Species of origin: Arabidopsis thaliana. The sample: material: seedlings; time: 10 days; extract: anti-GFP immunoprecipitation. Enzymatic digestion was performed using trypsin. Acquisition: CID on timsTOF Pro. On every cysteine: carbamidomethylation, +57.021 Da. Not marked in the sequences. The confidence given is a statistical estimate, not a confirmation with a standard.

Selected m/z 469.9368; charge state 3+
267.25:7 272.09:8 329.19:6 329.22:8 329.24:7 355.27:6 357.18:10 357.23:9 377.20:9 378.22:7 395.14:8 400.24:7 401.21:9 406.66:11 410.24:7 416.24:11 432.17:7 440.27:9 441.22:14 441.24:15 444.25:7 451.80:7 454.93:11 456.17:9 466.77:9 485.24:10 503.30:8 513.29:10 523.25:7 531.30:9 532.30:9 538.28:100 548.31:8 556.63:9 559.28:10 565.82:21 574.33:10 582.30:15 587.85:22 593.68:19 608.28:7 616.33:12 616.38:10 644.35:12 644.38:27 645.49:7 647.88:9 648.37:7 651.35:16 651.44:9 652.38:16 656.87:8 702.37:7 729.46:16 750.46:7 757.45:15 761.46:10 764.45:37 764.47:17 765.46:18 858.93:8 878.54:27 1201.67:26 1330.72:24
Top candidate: ISSDKLIIPHER [strong]
Elemental formula: C62H106N18O19; Theoretical neutral mass: 1406.7882 Da; Mass error: +0.3 ppm; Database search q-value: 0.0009; Residues the ladder does not order: I1-L6, H10-R12
Labelled peaks: 441.22 (y3), 538.28 (y4), 651.35 (y5), 764.45 (y6), 644.35 (b6), 757.45 (b7), 616.38 (a6), 355.27 (int KLI), 444.25 (int SDKL)